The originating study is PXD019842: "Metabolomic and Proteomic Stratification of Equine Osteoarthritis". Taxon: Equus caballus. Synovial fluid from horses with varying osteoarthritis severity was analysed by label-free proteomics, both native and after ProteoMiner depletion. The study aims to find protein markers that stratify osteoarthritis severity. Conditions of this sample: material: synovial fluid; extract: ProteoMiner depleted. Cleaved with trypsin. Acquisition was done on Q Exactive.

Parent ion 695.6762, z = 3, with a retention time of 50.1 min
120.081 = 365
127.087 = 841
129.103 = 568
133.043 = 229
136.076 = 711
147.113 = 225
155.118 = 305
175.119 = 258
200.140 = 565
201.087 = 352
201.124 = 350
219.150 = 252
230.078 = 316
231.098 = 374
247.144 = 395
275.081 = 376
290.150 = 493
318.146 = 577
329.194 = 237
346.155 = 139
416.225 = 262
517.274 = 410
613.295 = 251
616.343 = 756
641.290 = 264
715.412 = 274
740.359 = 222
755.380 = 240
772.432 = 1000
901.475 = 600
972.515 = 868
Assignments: 133.043 imm. C(cam), 175.119 y1, 201.087 int(AE), 201.124 int(VT), 230.078 b2, 275.081 int(C(cam)GG), 329.194 y3, 416.225 y4, 517.274 y5, 613.295 a7, 616.343 y6, 641.290 b7, 715.412 y7, 740.359 b8, 772.432 y8, 901.475 y9, 972.515 y10
Peptide matches:
1) (cam)-GDSGGPLVC(cam)GGVAEGVVTSGPR (leaning, 65%)
Observed mass: 2084.007 Da